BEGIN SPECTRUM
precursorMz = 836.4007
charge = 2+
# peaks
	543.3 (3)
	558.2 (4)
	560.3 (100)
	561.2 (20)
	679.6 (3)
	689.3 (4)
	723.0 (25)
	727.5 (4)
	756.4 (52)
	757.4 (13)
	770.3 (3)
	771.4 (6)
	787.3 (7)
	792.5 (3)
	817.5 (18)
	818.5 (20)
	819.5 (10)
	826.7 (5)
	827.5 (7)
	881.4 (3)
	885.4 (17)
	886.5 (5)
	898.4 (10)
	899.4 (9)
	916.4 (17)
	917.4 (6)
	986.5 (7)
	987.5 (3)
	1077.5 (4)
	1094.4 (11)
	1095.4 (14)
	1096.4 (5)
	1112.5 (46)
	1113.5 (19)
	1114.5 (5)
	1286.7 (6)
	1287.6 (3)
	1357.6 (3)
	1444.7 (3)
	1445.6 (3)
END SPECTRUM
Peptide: NISAGDQTEPVPSNSR, 0.99
Formula: C67H110N22O28
Explained intensity: 80%
Bond coverage: 8 of 15
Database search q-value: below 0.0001
Neutral mass: 1670.787 Da
Assignments: 543.3 [y_5-NH3], 558.2 [b_6], 560.3 [y_5], 561.2 [y_5 iso1], 723.0 [y_14++], 756.4 [y_7], 757.4 [y_7 iso1], 770.3 [b_8-NH3], 787.3 [b_8], 827.5 [precursor-H2O++], 885.4 [y_8], 886.5 [y_8 iso1], 898.4 [b_9-H2O], 916.4 [b_9], 917.4 [b_9 iso1], 986.5 [y_9], 987.5 [y_9 iso1], 1094.4 [b_11-H2O], 1095.4 [b_11-NH3], 1112.5 [b_11], 1113.5 [b_11 iso1], 1286.7 [y_12], 1287.6 [y_12 iso1], 1357.6 [y_13], 1444.7 [y_14], 1445.6 [y_14 iso1]

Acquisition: Material from Magallana gigas was analysed. Sample details: material: gill mitochondria; extract: phosphoprotein-enriched mitochondrial proteins. The digestion used trypsin. MS2 resolution: low (0.5 m/z tolerance).